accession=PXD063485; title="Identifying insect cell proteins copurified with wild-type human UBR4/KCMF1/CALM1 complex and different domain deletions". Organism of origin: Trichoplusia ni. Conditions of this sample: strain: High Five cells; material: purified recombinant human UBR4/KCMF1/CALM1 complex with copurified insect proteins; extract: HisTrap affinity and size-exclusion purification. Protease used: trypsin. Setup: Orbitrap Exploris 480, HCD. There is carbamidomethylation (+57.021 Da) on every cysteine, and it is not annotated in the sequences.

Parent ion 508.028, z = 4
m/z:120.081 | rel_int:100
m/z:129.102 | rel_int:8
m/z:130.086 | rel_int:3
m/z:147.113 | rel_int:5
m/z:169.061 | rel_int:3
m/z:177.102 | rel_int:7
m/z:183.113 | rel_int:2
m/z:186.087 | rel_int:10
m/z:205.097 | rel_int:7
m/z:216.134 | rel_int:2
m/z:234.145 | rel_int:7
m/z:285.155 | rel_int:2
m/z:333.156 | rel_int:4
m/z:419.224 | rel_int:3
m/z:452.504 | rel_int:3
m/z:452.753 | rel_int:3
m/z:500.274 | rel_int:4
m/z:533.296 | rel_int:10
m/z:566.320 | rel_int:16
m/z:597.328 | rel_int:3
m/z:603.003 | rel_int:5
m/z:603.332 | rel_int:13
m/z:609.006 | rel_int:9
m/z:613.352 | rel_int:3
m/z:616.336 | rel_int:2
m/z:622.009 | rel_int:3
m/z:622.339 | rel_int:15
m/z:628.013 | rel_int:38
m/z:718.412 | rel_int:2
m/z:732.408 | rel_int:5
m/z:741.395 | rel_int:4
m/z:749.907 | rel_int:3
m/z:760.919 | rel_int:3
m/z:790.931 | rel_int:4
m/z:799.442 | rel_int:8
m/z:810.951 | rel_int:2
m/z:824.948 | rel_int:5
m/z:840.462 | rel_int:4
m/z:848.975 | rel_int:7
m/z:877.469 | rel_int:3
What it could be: {"FGQVVSTRILRDTHGQSK": 0.90}
PTMs: none | Formula: C87H145N29O27 | Calculated monoisotopic mass: 2028.0865 Da | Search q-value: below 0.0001 | Protein: Protein alan shepard (LOC113498558, A0A7E5W1L4) | Organism: Trichoplusia ni | Observed mass: 2028.083 Da | Order not fixed by the main ion series: S6-H14, G15-Q16
What each peak is:
| m/z | ion |
|---|---|
| 120.081 | immonium F |
| 129.102 | y1-H2O+ |
| 130.086 | y1-NH3+ |
| 147.113 | y1+ |
| 177.102 | a2+ |
| 186.087 | int(GQ) |
| 205.097 | b2+ |
| 216.134 | y2-H2O+ |
| 234.145 | y2+ |
| 285.155 | int(GQV) |
| 333.156 | b3+ |
| 419.224 | y4+ |
| 500.274 | y13+++ |
| 533.296 | y14+++ |
| 566.320 | y15+++ |
| 609.006 | y16+++ |
| 628.013 | y17+++ |
| 741.395 | y13-NH3++ |
| 749.907 | y13++ |
| 790.931 | y14-NH3++ |
| 799.442 | y14++ |
| 840.462 | y15-NH3++ |
| 848.975 | y15++ |